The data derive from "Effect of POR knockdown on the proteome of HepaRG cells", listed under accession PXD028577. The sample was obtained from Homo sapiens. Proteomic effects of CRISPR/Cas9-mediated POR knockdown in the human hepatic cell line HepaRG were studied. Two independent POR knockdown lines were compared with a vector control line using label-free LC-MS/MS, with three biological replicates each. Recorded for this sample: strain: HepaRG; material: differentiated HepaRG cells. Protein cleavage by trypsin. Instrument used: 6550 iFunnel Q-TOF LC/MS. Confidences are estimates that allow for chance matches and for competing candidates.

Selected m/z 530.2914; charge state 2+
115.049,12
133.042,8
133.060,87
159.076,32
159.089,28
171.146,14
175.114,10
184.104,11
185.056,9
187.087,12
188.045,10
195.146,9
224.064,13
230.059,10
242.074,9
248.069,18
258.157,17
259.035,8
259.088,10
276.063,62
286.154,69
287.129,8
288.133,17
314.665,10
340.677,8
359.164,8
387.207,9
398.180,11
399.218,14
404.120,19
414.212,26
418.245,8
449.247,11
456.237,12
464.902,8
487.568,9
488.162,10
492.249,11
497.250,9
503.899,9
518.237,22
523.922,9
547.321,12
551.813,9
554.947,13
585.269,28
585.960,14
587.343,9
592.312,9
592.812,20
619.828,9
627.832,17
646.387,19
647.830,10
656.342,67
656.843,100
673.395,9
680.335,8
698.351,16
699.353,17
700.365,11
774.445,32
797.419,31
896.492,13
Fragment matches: none made
Best hit: no peptide assigned
Observed mass: 1058.568 Da